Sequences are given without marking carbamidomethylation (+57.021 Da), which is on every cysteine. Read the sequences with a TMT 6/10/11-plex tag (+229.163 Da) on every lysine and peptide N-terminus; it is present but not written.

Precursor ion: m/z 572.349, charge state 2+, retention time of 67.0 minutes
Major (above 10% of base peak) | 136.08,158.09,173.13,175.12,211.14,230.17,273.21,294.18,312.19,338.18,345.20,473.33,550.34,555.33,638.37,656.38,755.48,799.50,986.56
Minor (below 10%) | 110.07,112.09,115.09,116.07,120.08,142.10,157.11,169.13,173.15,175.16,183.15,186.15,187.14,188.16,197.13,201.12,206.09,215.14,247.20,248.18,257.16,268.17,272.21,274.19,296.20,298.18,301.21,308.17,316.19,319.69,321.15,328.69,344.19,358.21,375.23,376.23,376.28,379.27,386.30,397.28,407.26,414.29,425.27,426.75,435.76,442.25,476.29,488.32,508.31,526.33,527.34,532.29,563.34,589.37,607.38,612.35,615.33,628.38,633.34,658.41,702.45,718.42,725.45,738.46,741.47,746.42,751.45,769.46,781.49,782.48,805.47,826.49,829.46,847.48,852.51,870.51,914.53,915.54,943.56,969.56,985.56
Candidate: DPLTITVR
Posterior probability: 0.99
Alternative assignments: none in contention
Calculated mass: 1142.6862 Da
Explained intensity: 64%
Cleavages seen: 7 of 7
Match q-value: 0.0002
Source protein: Complement C3 (C3, Q2UVX4)
Location: 416-423
Order not shown by the fragments: none
Fragment annotation:
- 112.09: imm(R-17)
- 157.11: y1-18
- 158.09: y1-17
- 173.13: int TV-28
- 175.12: y1
- 183.15: int PL-28
- 187.14: int LT-28
- 197.13: int LT-18
- 201.12: int TV
- 211.14: int PL
- 215.14: int LT
- 230.17: cleaved tag
- 257.16: y2-17
- 274.19: y2
- 294.18: int PLT-18
- 298.18: int TIT-18
- 312.19: int PLT
- 316.19: int TIT
- 345.20: b1
- 358.21: y3-17
- 375.23: y3
- 425.27: int PLTI
- 442.25: b2
- 488.32: y4
- 526.33: int PLTIT
- 527.34: a3
- 555.33: b3
- 563.34: precursor-18^2
- 628.38: a4
- 638.37: b4-18
- 656.38: b4
- 702.45: y6
- 741.47: a5
- 751.45: b5-18
- 769.46: b5
- 781.49: y7-18
- 782.48: y7-17
- 799.50: y7
- 852.51: b6-18
- 870.51: b6

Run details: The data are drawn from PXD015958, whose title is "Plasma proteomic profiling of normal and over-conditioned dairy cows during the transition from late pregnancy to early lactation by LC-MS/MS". The sample comes from Bos taurus. Conditions of this sample: strain: Holstein; material: blood plasma. The protease here was trypsin. MS/MS acquired on Q Exactive Plus.